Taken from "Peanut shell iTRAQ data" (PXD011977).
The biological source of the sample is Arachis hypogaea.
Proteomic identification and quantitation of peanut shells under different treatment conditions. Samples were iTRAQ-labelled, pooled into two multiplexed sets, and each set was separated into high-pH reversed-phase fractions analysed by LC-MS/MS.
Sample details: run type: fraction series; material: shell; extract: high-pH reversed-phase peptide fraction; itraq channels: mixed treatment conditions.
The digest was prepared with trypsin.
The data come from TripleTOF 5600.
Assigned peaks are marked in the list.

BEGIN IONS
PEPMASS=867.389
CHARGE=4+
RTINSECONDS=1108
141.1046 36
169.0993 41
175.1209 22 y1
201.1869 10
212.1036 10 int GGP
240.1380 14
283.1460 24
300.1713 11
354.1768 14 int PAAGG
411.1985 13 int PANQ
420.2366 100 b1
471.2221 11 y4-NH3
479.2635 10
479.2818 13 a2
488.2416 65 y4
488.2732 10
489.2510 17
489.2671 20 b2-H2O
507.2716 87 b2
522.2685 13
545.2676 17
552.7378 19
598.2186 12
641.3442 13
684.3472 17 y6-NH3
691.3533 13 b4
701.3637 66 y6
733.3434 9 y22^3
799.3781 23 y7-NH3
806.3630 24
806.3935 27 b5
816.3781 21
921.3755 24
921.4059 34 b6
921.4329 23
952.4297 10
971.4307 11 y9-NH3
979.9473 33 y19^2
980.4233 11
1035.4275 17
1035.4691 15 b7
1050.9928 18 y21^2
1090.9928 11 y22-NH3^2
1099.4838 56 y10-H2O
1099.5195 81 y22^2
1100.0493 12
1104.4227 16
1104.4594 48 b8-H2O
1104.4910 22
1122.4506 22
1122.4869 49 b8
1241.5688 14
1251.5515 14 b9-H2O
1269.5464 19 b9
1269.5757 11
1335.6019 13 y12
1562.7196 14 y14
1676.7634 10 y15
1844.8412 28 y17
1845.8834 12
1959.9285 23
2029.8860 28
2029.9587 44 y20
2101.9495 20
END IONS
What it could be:
1. [+304.2054]-DSPSDDNSFPAAGGPANQVAFEGDDGRPSER (prob. 0.99)
Modifications: an iTRAQ 8-plex tag on the N-terminus; Elemental formula: C137[13C]7H216N43[15N]O56; Protein: Hyaluronan/mRNA-binding protein domain-containing protein (Ahy_A09g045974, A0A445BNJ1); Location: 100-130; Taxon: Arachis hypogaea; Order taken from the database: P3-S4, P15-A16, Q18-V19, A20-D25, G26-R27, P28-E30